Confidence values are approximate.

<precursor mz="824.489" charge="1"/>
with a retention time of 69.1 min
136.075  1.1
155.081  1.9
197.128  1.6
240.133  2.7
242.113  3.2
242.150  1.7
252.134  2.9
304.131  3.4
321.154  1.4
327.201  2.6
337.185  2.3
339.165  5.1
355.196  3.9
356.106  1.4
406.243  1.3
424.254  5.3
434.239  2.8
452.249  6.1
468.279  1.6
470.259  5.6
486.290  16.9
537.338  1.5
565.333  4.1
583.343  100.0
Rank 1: AAVPPGSLL (likely, 75%); or SGPLPLLQ (unlikely, 10%); or something else (unlikely, 15%)
Precursor neutral mass: 823.482 Da
Assigned peaks (top candidate):
m/z 486.290: y5
m/z 583.343: y6
m/z 242.150: b3
m/z 468.279: y5-H2O
m/z 565.333: y6-H2O
m/z 155.081: int(PG)
m/z 197.128: int(VP)
m/z 242.113: int(PGS)
m/z 252.134: int(PPG)
m/z 339.165: int(PPGS)
m/z 355.196: int(PGSL)
m/z 452.249: int(PPGSL)

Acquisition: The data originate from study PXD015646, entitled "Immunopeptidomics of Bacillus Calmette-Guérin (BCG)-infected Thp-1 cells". These are peptides measured without any protease digest. Instrument: Orbitrap Fusion Lumos.